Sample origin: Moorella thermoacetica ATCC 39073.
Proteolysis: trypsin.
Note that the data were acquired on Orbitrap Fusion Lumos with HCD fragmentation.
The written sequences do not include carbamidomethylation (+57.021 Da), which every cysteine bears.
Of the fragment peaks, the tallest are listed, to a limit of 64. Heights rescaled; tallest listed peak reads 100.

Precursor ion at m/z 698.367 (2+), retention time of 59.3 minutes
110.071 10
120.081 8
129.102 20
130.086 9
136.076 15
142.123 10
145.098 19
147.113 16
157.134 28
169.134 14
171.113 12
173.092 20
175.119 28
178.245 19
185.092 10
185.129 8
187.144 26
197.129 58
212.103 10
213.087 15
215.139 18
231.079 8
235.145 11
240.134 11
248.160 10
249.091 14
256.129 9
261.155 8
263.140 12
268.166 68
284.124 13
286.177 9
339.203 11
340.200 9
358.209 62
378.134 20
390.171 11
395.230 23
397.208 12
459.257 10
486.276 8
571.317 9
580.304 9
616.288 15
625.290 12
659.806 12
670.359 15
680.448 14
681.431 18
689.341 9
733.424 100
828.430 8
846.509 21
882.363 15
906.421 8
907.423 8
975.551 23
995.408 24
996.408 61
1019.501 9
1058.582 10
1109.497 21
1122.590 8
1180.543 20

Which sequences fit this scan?
TATM[+15.9949]ELPAAVFTK
Confidence: almost certain, 99%
Other possibilities: none

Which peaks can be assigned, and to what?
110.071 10 ?
120.081 8 Imm-F
129.102 20 y1-H2O
130.086 9 y1-NH3
136.076 15 ?
142.123 10 ?
145.098 19 a2
147.113 16 y1
157.134 28 ?
169.134 14 ?
171.113 12 ?
173.092 20 b2
175.119 28 ?
178.245 19 ?
185.092 10 ?
185.129 8 ?
187.144 26 ?
197.129 58 ?
212.103 10 ?
213.087 15 ?
215.139 18 ?
231.079 8 ?
235.145 11 ?
240.134 11 int(PAA)
248.160 10 y2
249.091 14 ?
256.129 9 b3-H2O
261.155 8 ?
263.140 12 ?
268.166 68 ?
284.124 13 ?
286.177 9 ?
339.203 11 int(PAAV)
340.200 9 ?
358.209 62 y7-H2O++
378.134 20 int(TM[+15.9949]E)
390.171 11 int(M[+15.9949]EL)
395.230 23 y3
397.208 12 ?
459.257 10 ?
486.276 8 ?
571.317 9 ?
580.304 9 ?
616.288 15 ?
625.290 12 ?
659.806 12 ?
670.359 15 ?
680.448 14 ?
681.431 18 ?
689.341 9 ?
733.424 100 y7
828.430 8 ?
846.509 21 y8
882.363 15 ?
906.421 8 ?
907.423 8 ?
975.551 23 y9
995.408 24 ?
996.408 61 ?
1019.501 9 ?
1058.582 10 ?
1109.497 21 ?
1122.590 8 y10
1180.543 20 ?